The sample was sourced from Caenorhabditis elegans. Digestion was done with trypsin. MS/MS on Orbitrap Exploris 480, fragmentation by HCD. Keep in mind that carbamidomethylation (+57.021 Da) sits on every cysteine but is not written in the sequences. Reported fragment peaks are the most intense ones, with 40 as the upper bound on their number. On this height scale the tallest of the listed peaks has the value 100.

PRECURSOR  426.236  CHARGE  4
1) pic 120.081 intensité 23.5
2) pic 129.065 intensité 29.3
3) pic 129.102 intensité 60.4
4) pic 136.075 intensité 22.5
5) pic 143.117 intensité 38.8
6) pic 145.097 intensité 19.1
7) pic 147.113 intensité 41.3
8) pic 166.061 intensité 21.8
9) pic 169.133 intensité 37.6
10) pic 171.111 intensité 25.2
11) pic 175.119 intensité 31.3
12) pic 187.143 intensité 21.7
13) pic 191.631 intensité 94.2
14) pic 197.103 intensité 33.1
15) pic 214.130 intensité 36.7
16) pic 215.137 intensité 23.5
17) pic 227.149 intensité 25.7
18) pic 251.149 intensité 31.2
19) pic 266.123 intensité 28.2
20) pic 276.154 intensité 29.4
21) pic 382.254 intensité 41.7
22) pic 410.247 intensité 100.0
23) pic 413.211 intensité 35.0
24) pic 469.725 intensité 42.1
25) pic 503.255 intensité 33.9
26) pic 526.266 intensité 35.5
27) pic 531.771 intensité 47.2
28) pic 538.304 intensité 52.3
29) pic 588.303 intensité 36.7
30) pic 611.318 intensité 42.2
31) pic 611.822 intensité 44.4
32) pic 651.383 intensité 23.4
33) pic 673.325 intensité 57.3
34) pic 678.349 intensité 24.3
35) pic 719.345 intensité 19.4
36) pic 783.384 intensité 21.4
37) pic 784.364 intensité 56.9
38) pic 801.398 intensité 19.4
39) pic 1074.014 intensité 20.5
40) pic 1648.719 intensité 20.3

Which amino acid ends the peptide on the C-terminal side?
Lysine [K].

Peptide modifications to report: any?
No, nothing to report.

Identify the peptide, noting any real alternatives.
GRPVAGIIHQPYHEK, 99%

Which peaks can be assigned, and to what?
mz,ion
410.25,b4
129.10,y1-H2O
673.33,y5
784.36,y6-NH3
538.30,b6
611.82,y10++ isotope
611.32,y10++
469.73,y7++
382.25,a4
147.11,y1
143.12,internal VA-CO
214.13,b2
526.27,y8++
413.21,y3
197.10,b2-NH3
251.15,internal IH
276.15,y2
129.07,internal AG
266.12,internal HQ
171.11,internal VA
651.38,b7
136.08,Imm-Y
783.38,y6-H2O
801.40,y6

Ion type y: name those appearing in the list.
y1, y2, y3, y5, y6, y7, y8 and y10.